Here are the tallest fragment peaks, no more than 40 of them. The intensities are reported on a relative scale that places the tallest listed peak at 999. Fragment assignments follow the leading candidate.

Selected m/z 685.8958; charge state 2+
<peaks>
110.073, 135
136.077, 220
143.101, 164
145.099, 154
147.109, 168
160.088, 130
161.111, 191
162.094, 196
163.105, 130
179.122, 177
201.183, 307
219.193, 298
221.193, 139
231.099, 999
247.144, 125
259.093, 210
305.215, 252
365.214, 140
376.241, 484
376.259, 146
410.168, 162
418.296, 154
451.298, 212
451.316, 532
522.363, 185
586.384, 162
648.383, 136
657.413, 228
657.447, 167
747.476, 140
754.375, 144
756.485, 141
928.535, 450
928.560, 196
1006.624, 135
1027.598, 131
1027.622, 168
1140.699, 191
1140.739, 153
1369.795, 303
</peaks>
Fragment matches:
- y2, 231.099
- b1, 376.241
- b7, 928.535
- b4, 657.413
- b9, 1140.699
- b3, 586.384
- b5, 756.485
- b8, 1027.598
First choice: [+304.2054]-APIAVGDVIPD
Match confidence: confident, 99%
Modified residues: an iTRAQ 8-plex tag on the N-terminus
Chemical formula: C55[13C]7H103N14[15N]O19
Precursor mass error: +0.8 ppm
Bond coverage: 7 of 10
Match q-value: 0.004
Peptide ends: one end was not made by the enzyme

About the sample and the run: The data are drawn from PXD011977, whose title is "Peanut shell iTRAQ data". The biological material was derived from Arachis hypogaea. Sample details: run type: fraction series; material: shell; extract: high-pH reversed-phase peptide fraction; itraq channels: mixed treatment conditions. Cleavage enzyme: trypsin. MS used: TripleTOF 5600.